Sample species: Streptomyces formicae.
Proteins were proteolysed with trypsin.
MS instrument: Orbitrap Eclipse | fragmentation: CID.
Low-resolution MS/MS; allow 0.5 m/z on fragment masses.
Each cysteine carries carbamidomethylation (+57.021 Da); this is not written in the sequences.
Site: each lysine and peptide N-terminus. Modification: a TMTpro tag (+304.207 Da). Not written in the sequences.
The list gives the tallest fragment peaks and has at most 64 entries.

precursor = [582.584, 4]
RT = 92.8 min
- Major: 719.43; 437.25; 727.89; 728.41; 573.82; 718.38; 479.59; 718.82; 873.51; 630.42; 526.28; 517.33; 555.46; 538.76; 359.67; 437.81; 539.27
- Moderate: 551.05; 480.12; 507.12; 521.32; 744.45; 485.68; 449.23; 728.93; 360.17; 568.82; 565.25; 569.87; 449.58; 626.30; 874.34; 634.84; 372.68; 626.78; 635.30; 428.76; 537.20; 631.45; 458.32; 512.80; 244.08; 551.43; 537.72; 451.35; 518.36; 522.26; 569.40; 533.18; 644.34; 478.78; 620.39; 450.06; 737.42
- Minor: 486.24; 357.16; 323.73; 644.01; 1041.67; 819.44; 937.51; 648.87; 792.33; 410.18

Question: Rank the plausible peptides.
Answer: LVLNEPAPLPCTPYGIIR (prob. 99%)

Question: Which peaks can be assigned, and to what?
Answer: y4 (458.32), y6 (718.38), y6 2+ (359.67), y7 (819.44), y7 2+ (410.18), y9 2+ (538.76), y11 2+ (644.34), y13 2+ (727.89), y14 2+ (792.33), b2 (517.33), b3 (630.42), b4 (744.45), b5 (873.51), b7 (1041.67), b9 2+ (626.30), b2 isotope (518.36), b3 isotope (631.45), b5 isotope (874.34)